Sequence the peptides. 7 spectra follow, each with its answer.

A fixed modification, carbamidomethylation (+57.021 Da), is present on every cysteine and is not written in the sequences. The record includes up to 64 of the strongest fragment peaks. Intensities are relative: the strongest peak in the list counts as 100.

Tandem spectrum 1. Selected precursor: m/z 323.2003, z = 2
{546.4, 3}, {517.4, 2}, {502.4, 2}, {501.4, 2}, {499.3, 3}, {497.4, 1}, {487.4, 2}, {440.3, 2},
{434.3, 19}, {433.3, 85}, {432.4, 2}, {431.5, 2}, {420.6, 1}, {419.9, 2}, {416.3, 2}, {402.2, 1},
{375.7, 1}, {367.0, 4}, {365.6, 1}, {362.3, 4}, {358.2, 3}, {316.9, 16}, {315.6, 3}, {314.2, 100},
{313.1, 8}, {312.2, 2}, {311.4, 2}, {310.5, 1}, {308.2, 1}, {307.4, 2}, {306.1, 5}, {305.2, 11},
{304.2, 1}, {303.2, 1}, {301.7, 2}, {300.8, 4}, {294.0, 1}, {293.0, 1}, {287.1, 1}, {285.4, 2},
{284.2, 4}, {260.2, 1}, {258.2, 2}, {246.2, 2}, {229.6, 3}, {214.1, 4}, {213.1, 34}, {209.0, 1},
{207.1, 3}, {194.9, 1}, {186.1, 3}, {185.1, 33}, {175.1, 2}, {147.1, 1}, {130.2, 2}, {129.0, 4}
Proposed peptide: VIAGASK
Reliability: 95%
PTMs: none | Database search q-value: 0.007 | Neutral mass: 644.386 Da | Stretches of unproven order: A5-S6
Ion assignments:
{546.4, 3} y(6), {517.4, 2} ?, {502.4, 2} ?, {501.4, 2} ?, {499.3, 3} b(6), {497.4, 1} ?, {487.4, 2} ?, {440.3, 2} ?,
{434.3, 19} y(5) isotope, {433.3, 85} y(5), {432.4, 2} ?, {431.5, 2} ?, {420.6, 1} ?, {419.9, 2} ?, {416.3, 2} ?, {402.2, 1} ?,
{375.7, 1} ?, {367.0, 4} ?, {365.6, 1} ?, {362.3, 4} y(4), {358.2, 3} ?, {316.9, 16} ?, {315.6, 3} ?, {314.2, 100} p-H2O 2+,
{313.1, 8} ?, {312.2, 2} ?, {311.4, 2} ?, {310.5, 1} ?, {308.2, 1} ?, {307.4, 2} ?, {306.1, 5} ?, {305.2, 11} y(3),
{304.2, 1} ?, {303.2, 1} ?, {301.7, 2} ?, {300.8, 4} ?, {294.0, 1} ?, {293.0, 1} ?, {287.1, 1} ?, {285.4, 2} ?,
{284.2, 4} b(3), {260.2, 1} ?, {258.2, 2} ?, {246.2, 2} ?, {229.6, 3} ?, {214.1, 4} ?, {213.1, 34} b(2), {209.0, 1} ?,
{207.1, 3} ?, {194.9, 1} ?, {186.1, 3} ?, {185.1, 33} a(2), {175.1, 2} ?, {147.1, 1} ?, {130.2, 2} ?, {129.0, 4} ?

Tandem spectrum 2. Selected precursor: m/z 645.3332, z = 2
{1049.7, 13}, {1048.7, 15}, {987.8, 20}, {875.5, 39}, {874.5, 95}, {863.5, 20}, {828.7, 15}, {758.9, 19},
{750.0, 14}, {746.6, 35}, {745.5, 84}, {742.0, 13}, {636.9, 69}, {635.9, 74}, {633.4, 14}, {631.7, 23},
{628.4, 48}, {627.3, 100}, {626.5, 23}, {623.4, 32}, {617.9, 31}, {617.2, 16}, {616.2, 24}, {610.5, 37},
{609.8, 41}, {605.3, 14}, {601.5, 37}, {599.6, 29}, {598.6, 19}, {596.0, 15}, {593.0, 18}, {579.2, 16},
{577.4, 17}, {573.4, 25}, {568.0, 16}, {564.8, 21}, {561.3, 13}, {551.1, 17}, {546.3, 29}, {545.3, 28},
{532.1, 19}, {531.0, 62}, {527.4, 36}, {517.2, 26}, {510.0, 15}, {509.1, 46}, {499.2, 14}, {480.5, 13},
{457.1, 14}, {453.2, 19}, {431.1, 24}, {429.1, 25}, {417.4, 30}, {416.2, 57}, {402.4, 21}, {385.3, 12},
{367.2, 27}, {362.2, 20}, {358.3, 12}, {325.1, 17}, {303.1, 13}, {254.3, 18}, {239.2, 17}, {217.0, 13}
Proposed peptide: SGSALEPSVESVK
Reliability: 85%
Competing matches: QMREAEERLK (prob. 10%)
The fragments do not clearly separate these candidates.
PTMs: none | Neutral mass: 1288.652 Da | Stretches of unproven order: S1-G2, S3-A4, P7-S8, V9-K13
Ion assignments for the leading candidate:
{1049.7, 13} ?, {1048.7, 15} ?, {987.8, 20} ?, {875.5, 39} y(8) isotope, {874.5, 95} y(8), {863.5, 20} ?, {828.7, 15} ?, {758.9, 19} ?,
{750.0, 14} ?, {746.6, 35} y(7) isotope, {745.5, 84} y(7), {742.0, 13} ?, {636.9, 69} ?, {635.9, 74} p-H2O 2+, {633.4, 14} ?, {631.7, 23} ?,
{628.4, 48} ?, {627.3, 100} ?, {626.5, 23} ?, {623.4, 32} ?, {617.9, 31} ?, {617.2, 16} ?, {616.2, 24} ?, {610.5, 37} ?,
{609.8, 41} ?, {605.3, 14} ?, {601.5, 37} ?, {599.6, 29} ?, {598.6, 19} ?, {596.0, 15} ?, {593.0, 18} ?, {579.2, 16} ?,
{577.4, 17} ?, {573.4, 25} y(11) 2+, {568.0, 16} ?, {564.8, 21} ?, {561.3, 13} y(5), {551.1, 17} ?, {546.3, 29} ?, {545.3, 28} b(6),
{532.1, 19} ?, {531.0, 62} ?, {527.4, 36} ?, {517.2, 26} ?, {510.0, 15} ?, {509.1, 46} ?, {499.2, 14} ?, {480.5, 13} ?,
{457.1, 14} ?, {453.2, 19} ?, {431.1, 24} ?, {429.1, 25} ?, {417.4, 30} ?, {416.2, 57} b(5), {402.4, 21} ?, {385.3, 12} ?,
{367.2, 27} ?, {362.2, 20} ?, {358.3, 12} ?, {325.1, 17} ?, {303.1, 13} b(4), {254.3, 18} ?, {239.2, 17} ?, {217.0, 13} ?

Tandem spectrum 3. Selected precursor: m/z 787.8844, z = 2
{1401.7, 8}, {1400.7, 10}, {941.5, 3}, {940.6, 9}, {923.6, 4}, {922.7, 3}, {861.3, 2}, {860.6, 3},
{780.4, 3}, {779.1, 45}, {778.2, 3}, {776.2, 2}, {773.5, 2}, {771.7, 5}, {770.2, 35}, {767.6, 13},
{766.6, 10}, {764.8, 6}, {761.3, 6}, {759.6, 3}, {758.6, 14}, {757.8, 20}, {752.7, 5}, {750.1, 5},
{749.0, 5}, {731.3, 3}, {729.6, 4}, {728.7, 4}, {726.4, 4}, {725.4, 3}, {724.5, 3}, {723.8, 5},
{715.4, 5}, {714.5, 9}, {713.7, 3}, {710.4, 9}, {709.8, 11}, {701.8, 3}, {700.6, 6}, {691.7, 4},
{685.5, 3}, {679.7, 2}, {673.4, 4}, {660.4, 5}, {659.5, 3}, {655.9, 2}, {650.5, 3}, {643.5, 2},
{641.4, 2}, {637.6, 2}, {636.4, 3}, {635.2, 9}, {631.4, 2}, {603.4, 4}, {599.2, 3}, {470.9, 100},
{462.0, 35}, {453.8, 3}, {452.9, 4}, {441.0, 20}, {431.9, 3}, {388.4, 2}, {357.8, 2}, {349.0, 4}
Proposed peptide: SSSSGGGDPEGLRGRR
Reliability: 90%
PTMs: none | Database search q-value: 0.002 | Neutral mass: 1573.754 Da | Stretches of unproven order: S1-D8, P9-E10, G11-R13, G14-R16
Ion assignments:
{1401.7, 8} ?, {1400.7, 10} y(14) or b(15), {941.5, 3} y(8) isotope, {940.6, 9} y(8), {923.6, 4} y(8)-NH3, {922.7, 3} ?, {861.3, 2} b(10), {860.6, 3} ?,
{780.4, 3} ?, {779.1, 45} p-H2O 2+, {778.2, 3} ?, {776.2, 2} ?, {773.5, 2} ?, {771.7, 5} ?, {770.2, 35} ?, {767.6, 13} ?,
{766.6, 10} ?, {764.8, 6} ?, {761.3, 6} ?, {759.6, 3} ?, {758.6, 14} ?, {757.8, 20} ?, {752.7, 5} ?, {750.1, 5} ?,
{749.0, 5} ?, {731.3, 3} ?, {729.6, 4} ?, {728.7, 4} ?, {726.4, 4} ?, {725.4, 3} ?, {724.5, 3} ?, {723.8, 5} ?,
{715.4, 5} y(6) isotope, {714.5, 9} y(6), {713.7, 3} ?, {710.4, 9} ?, {709.8, 11} ?, {701.8, 3} ?, {700.6, 6} ?, {691.7, 4} ?,
{685.5, 3} ?, {679.7, 2} ?, {673.4, 4} ?, {660.4, 5} ?, {659.5, 3} ?, {655.9, 2} ?, {650.5, 3} ?, {643.5, 2} ?,
{641.4, 2} ?, {637.6, 2} ?, {636.4, 3} b(8) isotope, {635.2, 9} b(8), {631.4, 2} ?, {603.4, 4} ?, {599.2, 3} ?, {470.9, 100} y(8) 2+,
{462.0, 35} y(8)-H2O 2+, {453.8, 3} ?, {452.9, 4} ?, {441.0, 20} ?, {431.9, 3} ?, {388.4, 2} y(3), {357.8, 2} ?, {349.0, 4} ?

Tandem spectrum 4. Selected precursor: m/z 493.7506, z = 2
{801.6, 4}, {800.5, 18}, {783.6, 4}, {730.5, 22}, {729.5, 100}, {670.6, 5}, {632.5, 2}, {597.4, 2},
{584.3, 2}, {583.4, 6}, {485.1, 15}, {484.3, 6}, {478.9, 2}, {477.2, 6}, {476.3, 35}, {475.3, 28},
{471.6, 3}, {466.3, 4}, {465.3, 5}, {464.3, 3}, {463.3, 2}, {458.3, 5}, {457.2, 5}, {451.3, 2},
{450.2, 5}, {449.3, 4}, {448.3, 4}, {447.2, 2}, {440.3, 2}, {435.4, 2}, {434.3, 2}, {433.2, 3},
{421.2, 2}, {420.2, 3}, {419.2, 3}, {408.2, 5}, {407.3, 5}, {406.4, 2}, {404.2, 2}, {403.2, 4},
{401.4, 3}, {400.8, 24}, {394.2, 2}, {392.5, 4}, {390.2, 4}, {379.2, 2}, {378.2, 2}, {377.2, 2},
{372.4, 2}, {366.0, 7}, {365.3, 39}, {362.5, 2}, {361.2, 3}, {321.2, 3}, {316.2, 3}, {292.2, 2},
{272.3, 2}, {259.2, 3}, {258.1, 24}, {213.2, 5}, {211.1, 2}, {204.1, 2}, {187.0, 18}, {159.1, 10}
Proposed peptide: DAAPEIWGK
Reliability: 98%
PTMs: none | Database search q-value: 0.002 | Neutral mass: 985.487 Da | Stretches of unproven order: D1-A2, W7-K9
Ion assignments:
{801.6, 4} y(7) isotope, {800.5, 18} y(7), {783.6, 4} ?, {730.5, 22} y(6) isotope, {729.5, 100} y(6), {670.6, 5} ?, {632.5, 2} y(5), {597.4, 2} b(6),
{584.3, 2} ?, {583.4, 6} ?, {485.1, 15} p-H2O 2+, {484.3, 6} b(5), {478.9, 2} ?, {477.2, 6} ?, {476.3, 35} ?, {475.3, 28} ?,
{471.6, 3} ?, {466.3, 4} ?, {465.3, 5} ?, {464.3, 3} ?, {463.3, 2} ?, {458.3, 5} ?, {457.2, 5} ?, {451.3, 2} ?,
{450.2, 5} ?, {449.3, 4} ?, {448.3, 4} ?, {447.2, 2} ?, {440.3, 2} ?, {435.4, 2} ?, {434.3, 2} ?, {433.2, 3} ?,
{421.2, 2} ?, {420.2, 3} ?, {419.2, 3} ?, {408.2, 5} ?, {407.3, 5} ?, {406.4, 2} ?, {404.2, 2} ?, {403.2, 4} ?,
{401.4, 3} ?, {400.8, 24} y(7) 2+, {394.2, 2} ?, {392.5, 4} ?, {390.2, 4} y(3), {379.2, 2} ?, {378.2, 2} ?, {377.2, 2} ?,
{372.4, 2} ?, {366.0, 7} ?, {365.3, 39} y(6) 2+, {362.5, 2} ?, {361.2, 3} ?, {321.2, 3} ?, {316.2, 3} ?, {292.2, 2} ?,
{272.3, 2} ?, {259.2, 3} ?, {258.1, 24} b(3), {213.2, 5} ?, {211.1, 2} ?, {204.1, 2} ?, {187.0, 18} b(2), {159.1, 10} ?

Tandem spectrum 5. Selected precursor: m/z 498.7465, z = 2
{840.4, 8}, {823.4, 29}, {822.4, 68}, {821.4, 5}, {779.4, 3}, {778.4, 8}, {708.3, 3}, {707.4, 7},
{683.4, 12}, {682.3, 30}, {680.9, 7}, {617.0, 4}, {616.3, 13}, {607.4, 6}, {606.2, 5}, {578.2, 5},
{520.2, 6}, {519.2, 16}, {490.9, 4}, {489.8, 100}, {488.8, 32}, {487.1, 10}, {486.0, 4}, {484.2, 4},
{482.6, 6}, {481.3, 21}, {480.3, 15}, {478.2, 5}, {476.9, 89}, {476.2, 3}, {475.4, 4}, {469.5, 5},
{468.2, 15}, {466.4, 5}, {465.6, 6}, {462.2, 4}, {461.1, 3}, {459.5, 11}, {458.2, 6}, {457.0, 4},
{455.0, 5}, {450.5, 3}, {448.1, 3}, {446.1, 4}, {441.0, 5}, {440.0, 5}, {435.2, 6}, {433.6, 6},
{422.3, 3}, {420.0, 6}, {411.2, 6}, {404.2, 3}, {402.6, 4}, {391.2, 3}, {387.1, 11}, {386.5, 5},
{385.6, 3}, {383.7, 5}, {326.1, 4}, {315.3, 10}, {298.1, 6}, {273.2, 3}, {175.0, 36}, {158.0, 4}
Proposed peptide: TGRYGATDR
Reliability: 99%
PTMs: none | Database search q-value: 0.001 | Neutral mass: 995.478 Da | Stretches of unproven order: T1-R3
Ion assignments:
{840.4, 8} ?, {823.4, 29} b(8) isotope, {822.4, 68} b(8), {821.4, 5} y(7)-NH3, {779.4, 3} ?, {778.4, 8} ?, {708.3, 3} b(7) isotope, {707.4, 7} b(7),
{683.4, 12} y(6) isotope, {682.3, 30} y(6), {680.9, 7} ?, {617.0, 4} ?, {616.3, 13} ?, {607.4, 6} ?, {606.2, 5} b(6), {578.2, 5} ?,
{520.2, 6} y(5) isotope, {519.2, 16} y(5), {490.9, 4} ?, {489.8, 100} p-H2O 2+, {488.8, 32} ?, {487.1, 10} ?, {486.0, 4} ?, {484.2, 4} ?,
{482.6, 6} ?, {481.3, 21} ?, {480.3, 15} ?, {478.2, 5} b(4), {476.9, 89} ?, {476.2, 3} ?, {475.4, 4} ?, {469.5, 5} ?,
{468.2, 15} ?, {466.4, 5} ?, {465.6, 6} ?, {462.2, 4} y(4), {461.1, 3} ?, {459.5, 11} ?, {458.2, 6} ?, {457.0, 4} ?,
{455.0, 5} ?, {450.5, 3} ?, {448.1, 3} ?, {446.1, 4} ?, {441.0, 5} ?, {440.0, 5} ?, {435.2, 6} ?, {433.6, 6} ?,
{422.3, 3} ?, {420.0, 6} ?, {411.2, 6} ?, {404.2, 3} ?, {402.6, 4} ?, {391.2, 3} y(3), {387.1, 11} ?, {386.5, 5} ?,
{385.6, 3} ?, {383.7, 5} ?, {326.1, 4} ?, {315.3, 10} b(3), {298.1, 6} b(3)-NH3, {273.2, 3} y(2)-NH3, {175.0, 36} y(1), {158.0, 4} ?

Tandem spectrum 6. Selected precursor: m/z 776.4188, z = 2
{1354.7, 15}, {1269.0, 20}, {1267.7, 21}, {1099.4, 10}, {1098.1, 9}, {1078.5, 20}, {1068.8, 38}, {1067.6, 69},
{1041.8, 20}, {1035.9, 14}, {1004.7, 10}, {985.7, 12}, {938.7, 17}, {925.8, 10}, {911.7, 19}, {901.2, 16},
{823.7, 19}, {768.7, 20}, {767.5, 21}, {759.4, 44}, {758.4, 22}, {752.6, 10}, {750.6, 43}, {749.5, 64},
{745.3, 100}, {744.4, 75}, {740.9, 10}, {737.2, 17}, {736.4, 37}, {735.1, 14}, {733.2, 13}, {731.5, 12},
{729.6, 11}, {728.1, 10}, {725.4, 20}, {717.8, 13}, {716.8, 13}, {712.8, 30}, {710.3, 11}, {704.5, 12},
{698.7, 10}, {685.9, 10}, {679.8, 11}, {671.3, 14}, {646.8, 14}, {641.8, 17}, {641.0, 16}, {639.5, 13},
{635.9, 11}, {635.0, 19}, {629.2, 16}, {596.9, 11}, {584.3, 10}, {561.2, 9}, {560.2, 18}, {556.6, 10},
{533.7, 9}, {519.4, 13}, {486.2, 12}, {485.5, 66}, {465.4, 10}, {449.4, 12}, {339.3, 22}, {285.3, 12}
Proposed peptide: M(ox)HGGGPSVTAGVPLKK
Reliability: 90%
PTMs: oxidation on M1 | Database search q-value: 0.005 | Neutral mass: 1550.823 Da | Stretches of unproven order: M1-H2, G3-T9, G11-V12, P13-K16
Ion assignments:
{1354.7, 15} ?, {1269.0, 20} ?, {1267.7, 21} ?, {1099.4, 10} ?, {1098.1, 9} ?, {1078.5, 20} ?, {1068.8, 38} ?, {1067.6, 69} b(12),
{1041.8, 20} ?, {1035.9, 14} ?, {1004.7, 10} ?, {985.7, 12} ?, {938.7, 17} ?, {925.8, 10} ?, {911.7, 19} b(10), {901.2, 16} ?,
{823.7, 19} ?, {768.7, 20} ?, {767.5, 21} ?, {759.4, 44} ?, {758.4, 22} ?, {752.6, 10} ?, {750.6, 43} ?, {749.5, 64} ?,
{745.3, 100} ?, {744.4, 75} ?, {740.9, 10} ?, {737.2, 17} ?, {736.4, 37} ?, {735.1, 14} ?, {733.2, 13} ?, {731.5, 12} ?,
{729.6, 11} ?, {728.1, 10} ?, {725.4, 20} ?, {717.8, 13} ?, {716.8, 13} ?, {712.8, 30} y(7), {710.3, 11} ?, {704.5, 12} ?,
{698.7, 10} ?, {685.9, 10} ?, {679.8, 11} ?, {671.3, 14} ?, {646.8, 14} ?, {641.8, 17} y(6), {641.0, 16} ?, {639.5, 13} ?,
{635.9, 11} ?, {635.0, 19} ?, {629.2, 16} ?, {596.9, 11} ?, {584.3, 10} ?, {561.2, 9} ?, {560.2, 18} ?, {556.6, 10} ?,
{533.7, 9} ?, {519.4, 13} ?, {486.2, 12} ?, {485.5, 66} y(4), {465.4, 10} ?, {449.4, 12} ?, {339.3, 22} ?, {285.3, 12} b(2)

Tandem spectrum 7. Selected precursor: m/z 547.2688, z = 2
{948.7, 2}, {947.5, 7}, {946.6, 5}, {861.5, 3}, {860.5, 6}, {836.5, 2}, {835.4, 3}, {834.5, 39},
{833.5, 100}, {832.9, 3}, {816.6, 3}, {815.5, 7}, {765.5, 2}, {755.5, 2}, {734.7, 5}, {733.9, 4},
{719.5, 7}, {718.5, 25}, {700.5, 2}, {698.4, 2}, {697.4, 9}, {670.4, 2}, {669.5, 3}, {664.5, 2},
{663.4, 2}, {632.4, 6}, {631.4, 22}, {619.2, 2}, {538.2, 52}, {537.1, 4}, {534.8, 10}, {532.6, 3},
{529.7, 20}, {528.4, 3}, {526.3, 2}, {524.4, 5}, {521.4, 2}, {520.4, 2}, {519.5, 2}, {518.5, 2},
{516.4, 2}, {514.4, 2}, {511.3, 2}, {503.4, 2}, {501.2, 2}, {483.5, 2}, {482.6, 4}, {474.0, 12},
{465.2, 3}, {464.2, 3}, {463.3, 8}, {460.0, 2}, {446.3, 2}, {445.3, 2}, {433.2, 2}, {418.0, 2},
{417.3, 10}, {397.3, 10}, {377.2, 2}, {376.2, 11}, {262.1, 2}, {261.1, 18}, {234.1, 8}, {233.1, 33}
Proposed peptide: FLDSPHYSK
Reliability: 99%
PTMs: none | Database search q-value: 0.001 | Neutral mass: 1092.523 Da | Stretches of unproven order: P5-H6
Ion assignments:
{948.7, 2} b(8) isotope, {947.5, 7} b(8), {946.6, 5} y(8), {861.5, 3} b(7) isotope, {860.5, 6} b(7), {836.5, 2} ?, {835.4, 3} ?, {834.5, 39} y(7) isotope,
{833.5, 100} y(7), {832.9, 3} ?, {816.6, 3} y(7)-H2O isotope, {815.5, 7} y(7)-H2O, {765.5, 2} ?, {755.5, 2} ?, {734.7, 5} ?, {733.9, 4} ?,
{719.5, 7} y(6) isotope, {718.5, 25} y(6), {700.5, 2} y(6)-H2O, {698.4, 2} b(6) isotope, {697.4, 9} b(6), {670.4, 2} ?, {669.5, 3} ?, {664.5, 2} ?,
{663.4, 2} ?, {632.4, 6} y(5) isotope, {631.4, 22} y(5), {619.2, 2} ?, {538.2, 52} p-H2O 2+, {537.1, 4} ?, {534.8, 10} ?, {532.6, 3} ?,
{529.7, 20} ?, {528.4, 3} ?, {526.3, 2} ?, {524.4, 5} ?, {521.4, 2} ?, {520.4, 2} ?, {519.5, 2} ?, {518.5, 2} ?,
{516.4, 2} ?, {514.4, 2} ?, {511.3, 2} ?, {503.4, 2} ?, {501.2, 2} ?, {483.5, 2} ?, {482.6, 4} ?, {474.0, 12} y(8) 2+,
{465.2, 3} ?, {464.2, 3} b(4) isotope, {463.3, 8} b(4), {460.0, 2} ?, {446.3, 2} ?, {445.3, 2} b(4)-H2O, {433.2, 2} ?, {418.0, 2} ?,
{417.3, 10} y(7) 2+, {397.3, 10} y(3), {377.2, 2} b(3) isotope, {376.2, 11} b(3), {262.1, 2} ?, {261.1, 18} b(2), {234.1, 8} ?, {233.1, 33} a(2)

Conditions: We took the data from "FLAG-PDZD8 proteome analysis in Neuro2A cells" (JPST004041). Taxonomy: Mus musculus. The study identifies proteins that associate with PDZD8 in mouse Neuro2A cells. FLAG-PDZD8 complexes were purified from cells stably expressing FLAG-PDZD8 or an empty control vector and analysed by shotgun proteomics; peptides found in the control were subtracted from those in the FLAG-PDZD8 pull-down. The proteins were cleaved with trypsin. The peptides were measured on LTQ Orbitrap. MS2 resolution: low (0.5 m/z tolerance).